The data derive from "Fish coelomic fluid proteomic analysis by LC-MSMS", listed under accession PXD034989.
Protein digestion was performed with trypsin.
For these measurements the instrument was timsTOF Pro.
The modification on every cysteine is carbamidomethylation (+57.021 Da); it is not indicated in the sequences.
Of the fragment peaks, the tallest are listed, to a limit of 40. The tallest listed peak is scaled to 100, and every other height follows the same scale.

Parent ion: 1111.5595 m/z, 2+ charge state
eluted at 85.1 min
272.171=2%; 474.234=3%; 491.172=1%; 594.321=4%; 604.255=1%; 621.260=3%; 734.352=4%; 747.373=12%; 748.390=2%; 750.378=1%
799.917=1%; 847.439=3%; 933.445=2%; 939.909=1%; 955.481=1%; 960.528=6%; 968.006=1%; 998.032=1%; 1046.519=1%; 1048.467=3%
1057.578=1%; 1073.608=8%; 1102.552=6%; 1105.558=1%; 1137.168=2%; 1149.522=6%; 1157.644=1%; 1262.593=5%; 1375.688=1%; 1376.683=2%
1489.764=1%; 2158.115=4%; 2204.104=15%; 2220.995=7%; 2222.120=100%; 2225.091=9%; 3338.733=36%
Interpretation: NM(ox)VLM(ox)IILLTDGEPNTYPR
Assignment confidence: very high, 99%
Lower-ranked matches: nothing close
Mods: oxidation on M2 and oxidation on M5
Elemental formula: C97H160N24O31S2
Monoisotopic mass: 2221.1123 Da
Error: -3.5 ppm
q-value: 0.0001
Observed mass: 2221.104 Da
Order not fixed by the main ion series: N1-L4, M5-I6, G12-E13, P14-Y17, P18-R19
Assignments: y2 = 272.17 | b4 = 474.23 | b5-17 = 604.26 | b6 = 734.35 | y6 = 747.37 | b7 = 847.44 | y8 = 933.45 | b8 = 960.53 | y9 = 1048.47 | b9 = 1073.61 | parent-18^2 = 1102.55 | y10 = 1149.52 | b10-17 = 1157.64 | y11 = 1262.59 | y12 = 1375.69 | y12 13C = 1376.68 | parent = 2222.12